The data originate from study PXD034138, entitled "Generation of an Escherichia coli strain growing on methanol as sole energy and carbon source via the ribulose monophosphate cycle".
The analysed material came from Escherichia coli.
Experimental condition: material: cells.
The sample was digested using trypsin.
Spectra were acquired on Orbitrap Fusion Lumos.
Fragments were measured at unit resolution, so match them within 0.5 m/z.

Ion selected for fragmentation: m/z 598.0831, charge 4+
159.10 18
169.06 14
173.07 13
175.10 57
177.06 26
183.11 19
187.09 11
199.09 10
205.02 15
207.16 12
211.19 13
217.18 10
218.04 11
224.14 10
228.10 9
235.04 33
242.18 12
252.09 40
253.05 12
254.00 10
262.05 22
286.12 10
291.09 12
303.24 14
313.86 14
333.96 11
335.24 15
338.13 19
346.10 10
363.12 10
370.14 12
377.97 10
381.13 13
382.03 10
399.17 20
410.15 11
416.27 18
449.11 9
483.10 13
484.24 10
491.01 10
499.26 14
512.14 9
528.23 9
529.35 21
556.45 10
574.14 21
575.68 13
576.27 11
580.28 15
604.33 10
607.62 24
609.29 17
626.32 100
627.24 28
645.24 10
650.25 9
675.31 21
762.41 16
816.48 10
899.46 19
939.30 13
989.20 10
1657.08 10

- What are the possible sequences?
  NHM[+15.9949]LVGGVRPHLYC[+57.0215]LPILKR 0.99

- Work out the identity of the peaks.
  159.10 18 none
169.06 14 none
173.07 13 none
175.10 57 y1
177.06 26 none
183.11 19 none
187.09 11 none
199.09 10 none
205.02 15 none
207.16 12 none
211.19 13 none
217.18 10 none
218.04 11 none
224.14 10 a2
228.10 9 none
235.04 33 b2-17
242.18 12 none
252.09 40 b2
253.05 12 none
254.00 10 none
262.05 22 none
286.12 10 y2-17
291.09 12 none
303.24 14 y2
313.86 14 y5^2
333.96 11 none
335.24 15 none
338.13 19 none
346.10 10 none
363.12 10 b7^2
370.14 12 none
377.97 10 none
381.13 13 b3-18
382.03 10 none
399.17 20 b3
410.15 11 none
416.27 18 y3
449.11 9 none
483.10 13 none
484.24 10 none
491.01 10 b9^2
499.26 14 none
512.14 9 b4
528.23 9 none
529.35 21 y4
556.45 10 none
574.14 21 none
575.68 13 none
576.27 11 none
580.28 15 none
604.33 10 none
607.62 24 none
609.29 17 none
626.32 100 y5
627.24 28 y5+i
645.24 10 none
650.25 9 b6-18
675.31 21 none
762.41 16 none
816.48 10 none
899.46 19 y7
939.30 13 none
989.20 10 none
1657.08 10 none

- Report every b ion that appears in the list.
  b2, b3, b4, b7 and b9.

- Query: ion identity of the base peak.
  Assignment for m/z 626.32: y5, i.e. the last 5 residues (PILKR), charge 1+.

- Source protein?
  Dihydroorotase (pyrC, Q8X8N8), residues 209 to 228.

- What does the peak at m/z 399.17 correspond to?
  The signal at m/z 399.17 corresponds to b3, namely the first 3 residues (NHM), charge 1+.